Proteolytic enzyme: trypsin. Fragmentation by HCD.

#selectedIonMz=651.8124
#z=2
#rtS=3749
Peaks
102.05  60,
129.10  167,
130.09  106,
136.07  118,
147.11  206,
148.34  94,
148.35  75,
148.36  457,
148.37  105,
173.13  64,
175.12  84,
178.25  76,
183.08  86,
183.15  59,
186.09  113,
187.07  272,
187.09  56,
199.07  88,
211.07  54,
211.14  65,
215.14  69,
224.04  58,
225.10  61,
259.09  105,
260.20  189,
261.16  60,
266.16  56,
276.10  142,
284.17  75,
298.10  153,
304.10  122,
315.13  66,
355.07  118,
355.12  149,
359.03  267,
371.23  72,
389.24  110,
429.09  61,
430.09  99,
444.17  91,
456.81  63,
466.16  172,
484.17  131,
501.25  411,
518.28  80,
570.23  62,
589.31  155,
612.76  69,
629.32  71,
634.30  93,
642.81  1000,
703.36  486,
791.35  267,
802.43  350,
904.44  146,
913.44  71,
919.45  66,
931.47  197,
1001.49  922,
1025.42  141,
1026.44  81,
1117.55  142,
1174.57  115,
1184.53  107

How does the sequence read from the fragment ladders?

Precursor m/z 651.8124 at 2+ works out to 1301.610 Da neutral mass.

From a start of water plus a proton (19.018), the y ions read from the C-terminal end:
y1 147.11: +128.09 = K
y2 260.20: +113.09 = L/I
y3 389.24: +129.04 = E
y4 518.28: +129.04 = E
y5 589.31: +71.03 = A
y6 703.36: +114.05 = N
y7 802.43: +99.07 = V
y8 931.47: +129.04 = E
y? 1117.55: +186.08 = maybe W, or A + D, or E + G; order not shown
y? 1174.57: +57.02 = G
End of the y ladder to MH+: 128.05 = Q

Combined: QG<gap 186.08>EVNAEELK. These steps give only the mass of each gap. Leu and Ile weigh the same, so both are written L.

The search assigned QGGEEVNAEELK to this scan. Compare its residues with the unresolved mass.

GE weighs 186.064, for the gap of 186.08.
Whole peptide: calculated 1301.610 Da, measured 1301.610.

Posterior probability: 0.99
Fragment ions: 147.11: y1, 260.20: y2, 389.24: y3, 518.28: y4, 589.31: y5, 703.36: y6, 802.43: y7, 931.47: y8, 1117.55: y10, 1174.57: y11, 186.09: b2, 129.10: y1-18, 130.09: y1-17, 371.23: y3-18, 501.25: y4-17, 225.10: b3-18, 355.12: b4-17, 484.17: b5-17, 1025.42: b10-18, 642.81: precursor-18^2, 187.07: int GE, 259.09: int EE, 315.13: int NAE, 444.17: int NAEE, 102.05: imm E